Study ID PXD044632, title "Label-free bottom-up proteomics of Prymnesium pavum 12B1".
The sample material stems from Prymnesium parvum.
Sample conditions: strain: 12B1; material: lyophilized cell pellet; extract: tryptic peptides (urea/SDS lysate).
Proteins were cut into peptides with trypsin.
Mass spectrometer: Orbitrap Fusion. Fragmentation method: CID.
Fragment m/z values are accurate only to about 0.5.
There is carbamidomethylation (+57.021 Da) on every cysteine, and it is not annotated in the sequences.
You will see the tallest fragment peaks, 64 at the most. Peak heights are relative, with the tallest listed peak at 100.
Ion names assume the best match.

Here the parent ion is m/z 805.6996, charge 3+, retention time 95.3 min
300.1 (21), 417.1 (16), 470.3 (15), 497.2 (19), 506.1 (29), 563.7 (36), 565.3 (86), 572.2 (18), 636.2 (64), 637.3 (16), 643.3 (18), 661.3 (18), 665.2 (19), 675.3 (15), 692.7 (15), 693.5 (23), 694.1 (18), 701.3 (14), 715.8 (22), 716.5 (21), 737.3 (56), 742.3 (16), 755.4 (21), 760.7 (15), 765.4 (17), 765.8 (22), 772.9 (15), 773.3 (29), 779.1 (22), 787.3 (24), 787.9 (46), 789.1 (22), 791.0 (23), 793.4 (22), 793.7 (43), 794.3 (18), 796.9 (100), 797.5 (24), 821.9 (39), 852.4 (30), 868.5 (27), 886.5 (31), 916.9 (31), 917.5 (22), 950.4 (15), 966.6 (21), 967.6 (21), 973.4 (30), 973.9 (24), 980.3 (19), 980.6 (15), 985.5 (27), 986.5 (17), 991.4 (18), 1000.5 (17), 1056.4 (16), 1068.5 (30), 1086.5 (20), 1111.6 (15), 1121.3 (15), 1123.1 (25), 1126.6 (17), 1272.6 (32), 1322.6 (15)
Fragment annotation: 417.1 (b4), 565.3 (y4), 572.2 (b11^2 or y9^2), 636.2 (y5), 637.3 (y5+i), 665.2 (y11^2), 715.8 (y12^2), 737.3 (y6), 755.4 (b7-H2O), 765.8 (y13^2), 773.3 (b7), 821.9 (y14^2), 886.5 (b8), 916.9 (b17-H2O^2), 973.9 (b18-H2O^2), 980.3 (y8), 985.5 (b9), 986.5 (b9+i), 1056.4 (b19^2), 1068.5 (b10-H2O), 1086.5 (b10), 1121.3 (b20^2), 1272.6 (b12 or y10)
Peptide call: ISESPCVLVTGEYGWTANM(ox)ER
Reliability: confident
Could also be: -
Molecular formula: C103H159N27O36S2 | Calculated mass: 2414.0882 Da | Bonds covered: 11 of 20 | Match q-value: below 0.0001 | Precursor neutral mass: 2414.077 Da | Stretches of unproven order: I1-S4, P5-V7, G11-Y13, G14-W15, N18-M19